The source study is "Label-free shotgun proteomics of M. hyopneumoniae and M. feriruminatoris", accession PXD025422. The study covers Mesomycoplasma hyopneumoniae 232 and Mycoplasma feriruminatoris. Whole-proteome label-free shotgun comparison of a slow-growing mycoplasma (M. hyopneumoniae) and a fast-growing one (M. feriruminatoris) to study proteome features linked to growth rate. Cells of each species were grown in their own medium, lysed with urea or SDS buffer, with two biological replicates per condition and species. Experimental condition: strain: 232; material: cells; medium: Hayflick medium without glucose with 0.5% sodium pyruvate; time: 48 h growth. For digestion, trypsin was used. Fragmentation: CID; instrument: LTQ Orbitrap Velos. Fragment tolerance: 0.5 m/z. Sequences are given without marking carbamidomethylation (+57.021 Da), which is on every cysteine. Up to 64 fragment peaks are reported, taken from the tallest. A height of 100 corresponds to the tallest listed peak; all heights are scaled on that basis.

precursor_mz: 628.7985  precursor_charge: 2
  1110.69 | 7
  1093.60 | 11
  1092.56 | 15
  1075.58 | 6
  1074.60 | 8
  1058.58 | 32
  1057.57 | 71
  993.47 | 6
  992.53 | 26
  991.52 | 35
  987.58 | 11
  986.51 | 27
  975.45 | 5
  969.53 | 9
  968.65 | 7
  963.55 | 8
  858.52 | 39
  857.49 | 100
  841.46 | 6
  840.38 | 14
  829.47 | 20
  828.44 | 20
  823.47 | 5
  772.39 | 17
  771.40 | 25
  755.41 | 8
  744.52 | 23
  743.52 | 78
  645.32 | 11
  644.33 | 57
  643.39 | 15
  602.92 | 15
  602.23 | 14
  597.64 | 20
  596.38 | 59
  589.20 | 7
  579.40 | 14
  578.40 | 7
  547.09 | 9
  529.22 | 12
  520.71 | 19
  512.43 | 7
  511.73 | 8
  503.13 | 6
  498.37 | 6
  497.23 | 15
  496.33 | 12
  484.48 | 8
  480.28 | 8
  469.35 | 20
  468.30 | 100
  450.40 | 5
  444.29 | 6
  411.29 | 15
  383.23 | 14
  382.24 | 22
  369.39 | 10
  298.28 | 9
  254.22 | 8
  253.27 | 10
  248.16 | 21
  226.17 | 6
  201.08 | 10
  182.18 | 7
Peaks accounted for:
m/z 468.30: y4
m/z 857.49: y7
m/z 743.52: y6
m/z 1057.57: y9
m/z 596.38: y5
m/z 644.33: b6-NH3
m/z 858.52: y7 M+1
m/z 991.52: b9-H2O
m/z 1058.58: y9 M+1
m/z 986.51: y8
m/z 992.53: b9-H2O M+1
m/z 771.40: b7-H2O
m/z 744.52: y6 M+1
m/z 382.24: b4-H2O
m/z 248.16: y2
m/z 828.44: b8-H2O
m/z 469.35: y4 M+1
m/z 497.23: b5-NH3
m/z 643.39: b6-H2O
m/z 411.29: y3
m/z 1092.56: b10-H2O
m/z 496.33: b5-H2O
m/z 529.22: y9²⁺
m/z 645.32: b6-NH3 M+1
m/z 1093.60: b10-H2O M+1
m/z 987.58: y8 M+1
m/z 253.27: b3-H2O
m/z 969.53: y8-NH3
m/z 578.40: y5-H2O
m/z 182.18: b2-H2O
m/z 968.65: y8-H2O
m/z 498.37: b5-NH3 M+1
m/z 450.40: y4-H2O
Peptide: QAAENFQGYTK
Reliability: 0.99
Calculated monoisotopic mass: 1255.5833 Da
Protein: Small ribosomal subunit protein uS2 (rpsB, Q601Z3)
Position in protein: 153-163
Measured neutral mass: 1255.582 Da
Residues the ladder does not order: Q1-A2, T10-K11